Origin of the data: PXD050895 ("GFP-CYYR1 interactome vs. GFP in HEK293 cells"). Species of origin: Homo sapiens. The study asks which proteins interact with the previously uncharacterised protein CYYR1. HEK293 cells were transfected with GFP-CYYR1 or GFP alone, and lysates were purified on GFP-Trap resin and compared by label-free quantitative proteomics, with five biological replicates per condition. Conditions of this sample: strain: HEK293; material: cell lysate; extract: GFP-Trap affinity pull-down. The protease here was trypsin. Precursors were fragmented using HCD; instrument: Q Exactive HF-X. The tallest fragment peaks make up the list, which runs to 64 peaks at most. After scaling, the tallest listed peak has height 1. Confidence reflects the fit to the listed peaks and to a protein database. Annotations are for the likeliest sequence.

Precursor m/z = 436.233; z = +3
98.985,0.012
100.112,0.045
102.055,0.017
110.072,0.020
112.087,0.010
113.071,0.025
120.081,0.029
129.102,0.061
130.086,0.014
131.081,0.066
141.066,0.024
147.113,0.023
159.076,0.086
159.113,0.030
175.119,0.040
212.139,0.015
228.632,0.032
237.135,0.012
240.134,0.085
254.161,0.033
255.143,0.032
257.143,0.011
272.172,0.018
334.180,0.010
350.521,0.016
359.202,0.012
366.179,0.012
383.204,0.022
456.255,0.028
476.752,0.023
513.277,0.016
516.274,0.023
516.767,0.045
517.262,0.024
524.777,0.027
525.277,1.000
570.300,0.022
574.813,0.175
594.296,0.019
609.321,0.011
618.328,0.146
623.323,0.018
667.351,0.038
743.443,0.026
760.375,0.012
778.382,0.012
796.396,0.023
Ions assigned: 175.119 [y1], 272.172 [y2], 359.202 [y3], 456.255 [y4], 228.632 [y4++], 513.277 [y5], 257.143 [y5++], 570.300 [y6], 667.351 [y7], 334.180 [y7++], 796.396 [y8], 476.752 [y9++], 525.277 [y10++], 350.521 [y10+++], 574.813 [y11++], 618.328 [y12++], 159.076 [b2], 254.161 [y2-H2O], 255.143 [y2-NH3], 778.382 [y8-H2O], 516.274 [y10-H2O++], 516.767 [y10-NH3++], 609.321 [y12-H2O++], 141.066 [b2-H2O], 240.134 [b3-H2O], 131.081 [a2], 383.204 [internal PRE], 594.296 [internal PREPGG], 102.055 [immonium E], 112.087 [immonium R-NH3]
Assignment: ASVPREPGGPSPR
Conf.: firm
Mods: none; Molecular formula: C55H91N19O18; Calculated monoisotopic mass: 1305.6789 Da; Organism: Homo sapiens; Neutral mass: 1305.677 Da; Order not fixed by the main ion series: none